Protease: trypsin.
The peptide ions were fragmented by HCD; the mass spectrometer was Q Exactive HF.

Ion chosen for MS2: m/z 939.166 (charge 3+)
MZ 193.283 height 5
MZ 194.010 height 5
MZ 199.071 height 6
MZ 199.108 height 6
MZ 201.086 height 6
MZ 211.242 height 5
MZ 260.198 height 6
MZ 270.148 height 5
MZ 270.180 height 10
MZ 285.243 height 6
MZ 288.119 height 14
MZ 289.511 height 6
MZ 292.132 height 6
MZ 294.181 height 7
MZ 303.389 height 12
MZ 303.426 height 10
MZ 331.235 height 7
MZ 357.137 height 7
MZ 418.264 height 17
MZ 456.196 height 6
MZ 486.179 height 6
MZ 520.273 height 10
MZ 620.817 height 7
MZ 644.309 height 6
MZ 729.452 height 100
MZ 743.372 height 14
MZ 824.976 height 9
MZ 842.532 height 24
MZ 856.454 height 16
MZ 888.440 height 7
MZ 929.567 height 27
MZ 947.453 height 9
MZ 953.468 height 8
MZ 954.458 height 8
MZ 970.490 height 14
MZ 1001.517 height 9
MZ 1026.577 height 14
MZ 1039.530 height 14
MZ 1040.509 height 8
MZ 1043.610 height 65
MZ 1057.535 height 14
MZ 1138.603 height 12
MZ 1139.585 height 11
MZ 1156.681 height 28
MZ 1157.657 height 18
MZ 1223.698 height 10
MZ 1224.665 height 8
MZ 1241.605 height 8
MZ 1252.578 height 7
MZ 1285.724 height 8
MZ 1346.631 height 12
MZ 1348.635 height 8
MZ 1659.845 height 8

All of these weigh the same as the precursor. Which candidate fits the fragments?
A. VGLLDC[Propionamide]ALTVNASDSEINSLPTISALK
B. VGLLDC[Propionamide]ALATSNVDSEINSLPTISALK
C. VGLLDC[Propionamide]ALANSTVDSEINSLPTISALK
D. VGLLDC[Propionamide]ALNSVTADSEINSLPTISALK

D
Count the b and y ions that match: 12 for A, 12 for B, 12 for C and 14 for D.

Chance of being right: 0.99
Ion assignments: 199.11 is int(PT); 260.20 is y2; 270.18 is b3; 288.12 is int(TAD); 331.24 is y3; 418.26 is y4; 729.45 is y7; 743.37 is b7; 842.53 is y8; 856.45 is b8; 929.57 is y9; 953.47 is b9-NH3; 970.49 is b9; 1026.58 is y10-NH3; 1039.53 is b10-H2O; 1040.51 is b10-NH3; 1043.61 is y10; 1057.54 is b10; 1138.60 is b11-H2O; 1139.59 is b11-NH3; 1156.68 is y11; 1285.72 is y12